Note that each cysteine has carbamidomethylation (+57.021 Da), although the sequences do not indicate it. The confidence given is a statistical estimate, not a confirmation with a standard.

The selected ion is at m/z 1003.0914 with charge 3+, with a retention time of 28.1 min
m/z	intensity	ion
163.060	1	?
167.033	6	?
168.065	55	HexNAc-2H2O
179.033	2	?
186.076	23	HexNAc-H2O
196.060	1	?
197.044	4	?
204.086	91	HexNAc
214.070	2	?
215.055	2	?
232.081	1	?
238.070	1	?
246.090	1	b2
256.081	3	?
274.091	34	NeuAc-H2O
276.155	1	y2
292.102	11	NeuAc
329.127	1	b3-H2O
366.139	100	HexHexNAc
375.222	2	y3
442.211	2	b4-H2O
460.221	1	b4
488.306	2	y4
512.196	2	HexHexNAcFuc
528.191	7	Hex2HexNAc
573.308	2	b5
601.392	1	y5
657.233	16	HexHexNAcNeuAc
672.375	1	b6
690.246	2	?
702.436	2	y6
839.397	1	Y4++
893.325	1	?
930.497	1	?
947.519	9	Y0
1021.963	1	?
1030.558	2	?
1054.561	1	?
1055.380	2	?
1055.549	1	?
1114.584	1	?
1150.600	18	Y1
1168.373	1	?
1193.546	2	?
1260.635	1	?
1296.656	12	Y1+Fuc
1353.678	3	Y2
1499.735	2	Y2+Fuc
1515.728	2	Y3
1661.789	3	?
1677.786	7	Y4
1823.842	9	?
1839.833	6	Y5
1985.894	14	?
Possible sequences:
- N(HexNAc4Hex5Fuc1NeuAc1)MTLLVEK (prob. 90%)
PTMs: an N-glycan of composition HexNAc4Hex5Fuc1NeuAc1 on N1 | Chemical formula: C120H203N15O70S | Matched intensity: 86% | Bond coverage: 5 of 7 | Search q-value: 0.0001

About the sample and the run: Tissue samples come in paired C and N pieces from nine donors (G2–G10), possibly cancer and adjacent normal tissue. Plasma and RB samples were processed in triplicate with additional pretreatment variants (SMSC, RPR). Proteins were subjected to digestion with trypsin. Method used for fragmentation: HCD.